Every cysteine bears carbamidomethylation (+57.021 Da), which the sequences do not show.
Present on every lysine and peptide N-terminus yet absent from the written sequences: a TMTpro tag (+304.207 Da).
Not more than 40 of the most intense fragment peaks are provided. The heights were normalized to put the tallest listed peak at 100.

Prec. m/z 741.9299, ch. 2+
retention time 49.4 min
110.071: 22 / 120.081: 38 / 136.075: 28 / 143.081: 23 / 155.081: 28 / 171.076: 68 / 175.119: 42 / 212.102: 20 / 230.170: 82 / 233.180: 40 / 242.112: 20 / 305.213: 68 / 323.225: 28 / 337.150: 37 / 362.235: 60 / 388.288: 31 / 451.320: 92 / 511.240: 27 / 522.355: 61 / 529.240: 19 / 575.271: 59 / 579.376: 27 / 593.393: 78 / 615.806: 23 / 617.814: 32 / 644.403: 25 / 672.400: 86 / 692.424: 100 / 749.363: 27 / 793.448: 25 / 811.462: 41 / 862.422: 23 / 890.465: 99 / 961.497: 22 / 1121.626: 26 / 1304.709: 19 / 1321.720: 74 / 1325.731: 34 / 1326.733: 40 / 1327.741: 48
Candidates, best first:
* GPGGVW(diox)AAK: 90%
Elemental formula: C55[13C]14H109N13[15N]4O18
Calculated mass: 1481.8488 Da
Cleavages seen: 5 of 8
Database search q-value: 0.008
Protein's organism: Homo sapiens
Observed mass: 1481.845 Da
Order not shown by the fragments: P2-V5
Annotated peaks: 451.320 y1, 522.355 y2, 593.393 y3, 811.462 y4, 1121.626 y8, 362.235 b1, 672.400 b5, 890.465 b6, 961.497 b7, 793.448 y4-H2O, 644.403 a5, 212.102 int(PGG), 529.240 int(PGGVW(diox)), 305.213 whole tag

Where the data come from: The sample was sourced from Homo sapiens. Digestion of the proteins employed trypsin. Recorded with HCD fragmentation (instrument: Orbitrap Exploris 480).